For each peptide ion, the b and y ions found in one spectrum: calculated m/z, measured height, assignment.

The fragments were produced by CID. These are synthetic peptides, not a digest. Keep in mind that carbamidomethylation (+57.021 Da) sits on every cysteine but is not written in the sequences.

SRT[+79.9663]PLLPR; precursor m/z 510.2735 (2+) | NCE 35
175.119 = 8% "y1";
244.140 = 4% "b2";
261.607 = 1% "b4++";
272.172 = 29% "y2";
385.256 = 12% "y3";
423.218 = 3% "b7++";
425.154 = 46% "b3";
466.758 = 6% "y7++";
498.340 = 3% "y4";
595.393 = 100% "y5";
635.291 = 7% "b5";
748.375 = 23% "b6";
776.407 = 2% "y6";
845.428 = 1% "b7"

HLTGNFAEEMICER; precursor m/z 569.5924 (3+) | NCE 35
175.119 = 7% "y1";
232.600 = 2% "y3++";
251.150 = 2% "b2";
262.135 = 2% "b5++";
289.142 = 6% "y4++";
304.162 = 15% "y2";
335.669 = 10% "b6++";
352.198 = 2% "b3";
354.662 = 8% "y5++";
371.188 = 28% "b7++";
409.219 = 2% "b4";
419.183 = 9% "y6++";
435.709 = 25% "b8++";
464.192 = 91% "y3";
483.705 = 29% "y7++";
500.230 = 52% "b9++";
519.223 = 6% "y8++";
523.262 = 12% "b5";
577.276 = 67% "y4";
592.757 = 1% "y9++";
622.292 = 100% "b11++";
649.779 = 4% "y10++";
670.331 = 18% "b6";
678.290 = 3% "y11++";
702.308 = 26% "b12++";
708.317 = 37% "y5";
728.813 = 4% "y12++";
741.368 = 21% "b7";
766.829 = 16% "b13++";
785.355 = 1% "y13++";
837.359 = 18% "y6";
870.410 = 18% "b8";
966.402 = 13% "y7";
999.453 = 30% "b9";
1130.494 = 16% "b10"

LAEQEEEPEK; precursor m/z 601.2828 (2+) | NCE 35
185.128 = 22% "b2";
276.155 = 7% "y2";
314.171 = 16% "b3";
373.208 = 100% "y3";
380.672 = 3% "y6++";
442.230 = 21% "b4";
444.701 = 26% "y7++";
502.251 = 79% "y4";
509.222 = 44% "y8++";
544.741 = 28% "y9++";
571.272 = 45% "b5";
631.293 = 52% "y5";
700.315 = 25% "b6";
760.336 = 68% "y6";
829.357 = 49% "b7";
888.395 = 57% "y7";
926.410 = 12% "b8";
1017.437 = 66% "y8";
1055.453 = 17% "b9";
1088.474 = 18% "y9"

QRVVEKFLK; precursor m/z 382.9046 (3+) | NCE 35
147.113 = 15% "y1";
242.156 = 6% "b4++";
260.197 = 15% "y2";
268.184 = 18% "y4++";
285.167 = 15% "b2";
306.677 = 3% "b5++";
370.724 = 100% "b6++";
407.265 = 30% "y3";
431.773 = 6% "y7++";
444.259 = 15% "b7++";
483.304 = 21% "b4";
500.801 = 55% "b8++";
509.824 = 39% "y8++";
535.360 = 18% "y4";
612.346 = 21% "b5";
664.403 = 12% "y5";
740.441 = 6% "b6"

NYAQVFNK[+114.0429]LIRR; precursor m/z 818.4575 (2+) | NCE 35
278.114 = 39% "b2";
331.220 = 17% "y2";
349.151 = 50% "b3";
444.304 = 6% "y3";
457.288 = 6% "y6++";
477.209 = 23% "b4";
530.822 = 14% "y7++";
540.267 = 32% "b8++";
557.388 = 11% "y4";
576.278 = 34% "b5";
580.357 = 17% "y8++";
644.386 = 46% "y9++";
653.351 = 6% "b10++";
679.904 = 36% "y10++";
723.346 = 11% "b6";
731.402 = 21% "b11++";
761.436 = 100% "y11++";
837.389 = 3% "b7";
913.569 = 9% "y6";
1060.637 = 17% "y7";
1079.527 = 6% "b8";
1159.706 = 7% "y8";
1192.611 = 8% "b9";
1287.764 = 4% "y9";
1305.695 = 10% "b10";
1358.802 = 5% "y10";
1461.796 = 76% "b11"

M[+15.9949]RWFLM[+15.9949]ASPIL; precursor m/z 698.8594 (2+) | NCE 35
245.186 = 2% "y2";
304.144 = 1% "b2";
342.239 = 31% "y3";
429.271 = 9% "y4";
449.209 = 2% "b6++";
484.728 = 3% "b7++";
490.223 = 2% "b3";
500.308 = 4% "y5";
528.244 = 12% "b8++";
576.770 = 19% "b9++";
625.342 = 4% "y10++";
633.312 = 100% "b10++";
637.292 = 10% "b4";
647.343 = 8% "y6";
750.376 = 13% "b5";
760.427 = 3% "y7";
897.411 = 10% "b6";
907.496 = 4% "y8";
968.448 = 18% "b7";
1055.480 = 85% "b8";
1093.575 = 2% "y9";
1152.533 = 2% "b9"

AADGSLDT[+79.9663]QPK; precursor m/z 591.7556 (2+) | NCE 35
244.166 = 43% "y2";
258.108 = 12% "b3";
315.130 = 5% "b4";
334.636 = 2% "y5++";
372.224 = 34% "y3";
391.178 = 2% "y6++";
402.162 = 16% "b5";
434.694 = 6% "y7++";
463.205 = 20% "y8++";
515.246 = 18% "b6";
520.718 = 100% "y9++";
553.238 = 25% "y4";
556.237 = 24% "y10++";
630.273 = 17% "b7";
668.265 = 51% "y5";
781.349 = 46% "y6";
811.287 = 4% "b8";
868.381 = 23% "y7";
925.403 = 32% "y8";
939.346 = 13% "b9";
1036.398 = 10% "b10";
1040.430 = 28% "y9"

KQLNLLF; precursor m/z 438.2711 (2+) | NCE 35
166.086 = 42% "y1";
279.170 = 7% "y2";
299.190 = 1% "b5++";
355.732 = 32% "b6++";
370.245 = 4% "b3";
392.254 = 2% "y3";
484.288 = 3% "b4";
506.297 = 3% "y4";
597.372 = 21% "b5";
619.381 = 1% "y5";
710.456 = 100% "b6"

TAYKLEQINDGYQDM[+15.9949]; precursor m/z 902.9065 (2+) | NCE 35
281.080 = 7% "y2";
336.155 = 2% "b3";
409.139 = 15% "y3";
464.250 = 10% "b4";
572.202 = 7% "y4";
577.334 = 11% "b5";
629.224 = 19% "y5";
706.377 = 42% "b6";
735.332 = 4% "y12++";
744.250 = 23% "y6";
762.870 = 4% "b13++";
816.864 = 33% "y13++";
820.384 = 28% "b14++";
834.436 = 43% "b7";
852.383 = 1% "y14++";
858.293 = 100% "y7";
947.520 = 96% "b8";
971.378 = 40% "y8";
1061.563 = 30% "b9";
1099.436 = 26% "y9";
1176.589 = 32% "b10";
1228.479 = 12% "y10";
1233.611 = 6% "b11";
1341.563 = 10% "y11";
1396.674 = 28% "b12";
1469.658 = 2% "y12";
1524.733 = 17% "b13";
1639.760 = 5% "b14"

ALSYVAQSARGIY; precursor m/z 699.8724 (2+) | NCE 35
352.187 = 3% "y3";
508.288 = 4% "y4";
524.283 = 11% "b10++";
534.292 = 3% "b5";
552.793 = 40% "b11++";
579.325 = 3% "y5";
605.329 = 3% "b6";
609.336 = 100% "b12++";
664.354 = 1% "y12++";
666.357 = 5% "y6";
733.388 = 3% "b7";
794.416 = 4% "y7";
820.420 = 2% "b8";
865.453 = 6% "y8";
891.457 = 3% "b9";
964.521 = 2% "y9";
1047.558 = 18% "b10";
1104.580 = 32% "b11";
1217.664 = 5% "b12"

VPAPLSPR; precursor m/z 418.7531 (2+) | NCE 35
197.128 = 15% "b2";
268.166 = 16% "b3";
272.172 = 2% "y2";
285.174 = 29% "y5++";
320.692 = 16% "y6++";
359.204 = 4% "y3";
365.218 = 11% "b4";
369.219 = 100% "y7++";
472.288 = 5% "y4";
569.341 = 54% "y5";
640.378 = 30% "y6";
737.430 = 6% "y7"

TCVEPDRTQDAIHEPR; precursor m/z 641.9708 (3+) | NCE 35
262.086 = 9% "b2";
269.640 = 3% "y4++";
272.172 = 18% "y2";
326.182 = 2% "y5++";
361.154 = 5% "b3";
361.701 = 4% "y6++";
401.214 = 12% "y3";
490.197 = 6% "b4";
533.767 = 4% "y9++";
538.273 = 12% "y4";
544.245 = 1% "b9++";
587.249 = 4% "b5";
601.759 = 4% "b10++";
611.818 = 9% "y10++";
651.357 = 3% "y5";
669.331 = 3% "y11++";
693.820 = 2% "b12++";
717.858 = 68% "y12++";
722.394 = 7% "y6";
762.349 = 9% "b13++";
782.379 = 46% "y13++";
826.870 = 24% "b14++";
831.913 = 100% "y14++";
837.421 = 3% "y7";
858.377 = 2% "b7";
911.929 = 3% "y15++";
1066.528 = 2% "y9";
1202.511 = 3% "b10";
1273.548 = 1% "b11";
1386.632 = 3% "b12"

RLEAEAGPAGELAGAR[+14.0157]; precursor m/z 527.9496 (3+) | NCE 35
189.135 = 3% "y1";
251.161 = 1% "y5++";
260.172 = 8% "y2";
300.161 = 1% "b5++";
317.193 = 76% "y3";
335.680 = 2% "b6++";
344.193 = 3% "y7++";
364.190 = 4% "b7++";
388.230 = 48% "y4";
412.717 = 13% "b8++";
428.238 = 27% "y9++";
448.235 = 27% "b9++";
456.749 = 9% "y10++";
470.272 = 1% "b4";
476.746 = 20% "b10++";
492.267 = 6% "y11++";
501.314 = 25% "y5";
541.267 = 34% "b11++";
597.809 = 84% "b12++";
599.315 = 8% "b5";
630.357 = 10% "y6";
633.328 = 100% "b13++";
661.839 = 24% "b14++";
670.352 = 7% "b6";
687.378 = 25% "y7";
697.357 = 13% "b15++";
727.373 = 17% "b7";
758.416 = 2% "y8";
855.468 = 3% "y9";
895.463 = 5% "b9";
952.485 = 3% "b10";
1081.527 = 2% "b11"